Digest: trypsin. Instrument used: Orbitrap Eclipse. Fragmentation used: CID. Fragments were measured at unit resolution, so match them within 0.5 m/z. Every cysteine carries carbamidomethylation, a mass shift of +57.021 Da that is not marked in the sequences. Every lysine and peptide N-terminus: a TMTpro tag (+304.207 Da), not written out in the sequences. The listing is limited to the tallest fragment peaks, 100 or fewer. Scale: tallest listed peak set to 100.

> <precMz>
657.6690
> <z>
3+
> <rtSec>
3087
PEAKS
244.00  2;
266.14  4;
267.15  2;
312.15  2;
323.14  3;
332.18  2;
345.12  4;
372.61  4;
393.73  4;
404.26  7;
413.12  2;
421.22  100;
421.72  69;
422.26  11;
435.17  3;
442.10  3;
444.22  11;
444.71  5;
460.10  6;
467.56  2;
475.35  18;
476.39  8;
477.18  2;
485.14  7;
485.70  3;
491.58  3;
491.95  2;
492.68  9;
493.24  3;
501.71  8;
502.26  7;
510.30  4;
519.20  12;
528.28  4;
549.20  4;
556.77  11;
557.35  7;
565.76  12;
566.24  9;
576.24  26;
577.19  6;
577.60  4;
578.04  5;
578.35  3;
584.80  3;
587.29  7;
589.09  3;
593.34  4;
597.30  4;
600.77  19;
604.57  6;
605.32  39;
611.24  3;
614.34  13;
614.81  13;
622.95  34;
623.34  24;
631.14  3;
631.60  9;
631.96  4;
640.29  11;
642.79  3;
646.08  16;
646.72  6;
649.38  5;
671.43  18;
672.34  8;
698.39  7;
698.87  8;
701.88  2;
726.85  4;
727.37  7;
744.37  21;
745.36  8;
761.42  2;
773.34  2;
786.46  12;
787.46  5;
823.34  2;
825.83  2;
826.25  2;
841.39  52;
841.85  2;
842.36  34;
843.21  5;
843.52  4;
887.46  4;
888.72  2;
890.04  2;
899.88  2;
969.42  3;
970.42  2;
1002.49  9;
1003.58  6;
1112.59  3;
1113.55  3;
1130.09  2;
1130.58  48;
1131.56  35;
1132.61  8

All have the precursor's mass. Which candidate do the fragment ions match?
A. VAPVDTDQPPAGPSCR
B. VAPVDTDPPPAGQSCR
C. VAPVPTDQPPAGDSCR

Option A.

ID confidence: 0.99
Assigned peaks: {"b1": 404.26, "y8(2+)": 421.22, "b6(2+)": 444.22, "b2": 475.35, "b2 M+1": 476.39, "y4": 519.20, "b8-H2O(2+)": 556.77, "b8(2+)": 565.76, "y5": 576.24, "y5 M+1": 577.19, "y11(2+)": 593.34, "b9-H2O(2+)": 605.32, "b9(2+)": 614.34, "b4": 671.43, "b4 M+1": 672.34, "b11(2+)": 698.87, "b12(2+)": 726.85, "y7": 744.37, "y7 M+1": 745.36, "b5": 786.46, "b5 M+1": 787.46, "y8": 841.39, "b6": 887.46, "y9": 969.42, "y9 M+1": 970.42, "b7": 1002.49, "b7 M+1": 1003.58, "b8-H2O": 1112.59, "b8": 1130.58, "b8 M+1": 1131.56}